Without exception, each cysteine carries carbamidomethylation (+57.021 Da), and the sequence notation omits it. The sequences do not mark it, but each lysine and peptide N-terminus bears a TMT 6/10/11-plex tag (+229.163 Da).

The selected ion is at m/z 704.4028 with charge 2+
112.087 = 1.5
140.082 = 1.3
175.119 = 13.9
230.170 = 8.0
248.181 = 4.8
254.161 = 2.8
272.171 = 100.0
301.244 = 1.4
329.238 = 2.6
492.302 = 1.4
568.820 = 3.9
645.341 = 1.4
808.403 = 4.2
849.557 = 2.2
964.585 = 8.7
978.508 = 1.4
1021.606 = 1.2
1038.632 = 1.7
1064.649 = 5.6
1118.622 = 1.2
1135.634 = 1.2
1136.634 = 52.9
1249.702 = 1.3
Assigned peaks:
175.119 → y1 +R
272.171 → y2 +P
329.238 → b1 +V
492.302 → b2 +Y
849.557 → b3 +K
964.585 → b4 +D
1021.606 → b5 +G
1136.634 → b6 +D
568.820 → b6^2
254.161 → y2-H2O
1118.622 → b6-H2O
301.244 → a1
645.341 → internal KDGD
112.087 → immonium R-NH3
230.170 → whole tag
Matches:
* VYKDGDPR - 99%
PTMs: only the fixed ones
Monoisotopic mass: 1406.7924 Da
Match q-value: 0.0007
Precursor neutral mass: 1406.791 Da
Residues whose order the peaks leave open: none

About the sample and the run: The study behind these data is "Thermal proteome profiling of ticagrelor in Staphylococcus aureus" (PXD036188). The sample comes from Staphylococcus aureus. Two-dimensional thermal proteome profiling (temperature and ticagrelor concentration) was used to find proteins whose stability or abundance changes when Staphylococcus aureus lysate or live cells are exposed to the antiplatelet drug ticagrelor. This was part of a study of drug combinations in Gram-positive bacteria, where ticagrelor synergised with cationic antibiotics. The sample: tmt mix: ticagrelor doses and temperatures (2D thermal proteome profiling). The protease here was trypsin. The spectra were recorded on Q Exactive.